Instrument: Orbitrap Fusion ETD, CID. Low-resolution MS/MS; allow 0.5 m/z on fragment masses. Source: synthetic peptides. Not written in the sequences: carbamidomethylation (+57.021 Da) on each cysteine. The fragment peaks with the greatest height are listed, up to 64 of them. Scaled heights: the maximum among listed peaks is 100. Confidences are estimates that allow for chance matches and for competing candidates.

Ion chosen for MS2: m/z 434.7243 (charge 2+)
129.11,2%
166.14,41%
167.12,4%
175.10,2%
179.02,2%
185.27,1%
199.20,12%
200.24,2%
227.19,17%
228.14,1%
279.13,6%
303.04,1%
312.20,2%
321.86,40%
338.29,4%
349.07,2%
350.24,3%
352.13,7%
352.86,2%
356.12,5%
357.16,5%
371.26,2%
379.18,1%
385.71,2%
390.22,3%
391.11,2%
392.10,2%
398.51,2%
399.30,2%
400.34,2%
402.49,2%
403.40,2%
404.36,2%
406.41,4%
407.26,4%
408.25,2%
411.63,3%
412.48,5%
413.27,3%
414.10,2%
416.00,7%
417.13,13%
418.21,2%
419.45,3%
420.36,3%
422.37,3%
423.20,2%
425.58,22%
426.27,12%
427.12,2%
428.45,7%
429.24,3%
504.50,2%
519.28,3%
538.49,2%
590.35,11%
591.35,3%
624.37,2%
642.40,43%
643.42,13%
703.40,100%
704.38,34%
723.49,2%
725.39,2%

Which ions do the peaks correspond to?
166.14 -> y1+ +F; 279.13 -> y2+ +L; 350.24 -> y3+ +A; 390.22 -> b4+; 519.28 -> b5+ +E; 590.35 -> b6+ +A; 703.40 -> b7+ +L; 199.20 -> b2-NH3+; 425.58 -> parent-H2O++; 591.35 -> b6+ isotope; 704.38 -> b7+ isotope

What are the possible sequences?
KSSSEALF (0.95)

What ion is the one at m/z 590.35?
The peak at m/z 590.35 is b6+: the first 6 residues (KSSSEA), charge 1+.

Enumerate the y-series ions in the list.
y1, y2 and y3.

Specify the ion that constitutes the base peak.
The m/z 703.40 peak is b7+, meaning the first 7 residues (KSSSEAL), charge 1+.

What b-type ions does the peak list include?
b4, b5, b6 and b7.